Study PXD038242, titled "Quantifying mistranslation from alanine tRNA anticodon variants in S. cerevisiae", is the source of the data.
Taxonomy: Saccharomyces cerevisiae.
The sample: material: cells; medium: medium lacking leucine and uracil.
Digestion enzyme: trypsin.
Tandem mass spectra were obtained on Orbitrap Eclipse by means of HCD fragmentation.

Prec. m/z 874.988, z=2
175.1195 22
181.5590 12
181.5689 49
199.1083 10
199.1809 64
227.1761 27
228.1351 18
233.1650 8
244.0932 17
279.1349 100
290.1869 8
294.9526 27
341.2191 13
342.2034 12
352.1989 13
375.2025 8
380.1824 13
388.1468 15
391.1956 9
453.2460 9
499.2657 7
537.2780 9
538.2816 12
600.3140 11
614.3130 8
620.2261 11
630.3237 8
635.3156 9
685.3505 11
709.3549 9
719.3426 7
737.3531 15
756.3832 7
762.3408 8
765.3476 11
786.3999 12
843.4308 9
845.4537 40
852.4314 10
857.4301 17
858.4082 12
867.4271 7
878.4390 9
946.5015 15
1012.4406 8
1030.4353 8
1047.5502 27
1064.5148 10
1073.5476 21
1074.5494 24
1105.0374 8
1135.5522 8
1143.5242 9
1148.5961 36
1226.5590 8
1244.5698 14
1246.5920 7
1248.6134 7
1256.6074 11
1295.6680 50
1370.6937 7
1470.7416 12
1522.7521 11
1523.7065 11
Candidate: LLGK[Acetyl]FTTTPIMITDR (confidence 99%)
Mods: acetylation on K4
Calculated monoisotopic mass: 1747.9542 Da
Matched intensity: 31%
Backbone bonds with an ion: 9 of 14
Protein match: Protein MGA2 (MGA2, P40578)
Residues: 324-338
Measured neutral mass: 1747.961 Da
Fragment matches: y1 175.1195, a2 199.1809, b2 227.1761, LGK[Acetyl] internal 341.2191, GK[Acetyl]F internal 375.2025, y3 391.1956, y5 635.3156, y7 845.4537, y8 946.5015, y9 1047.5502, y10 1148.5961, y11 1295.6680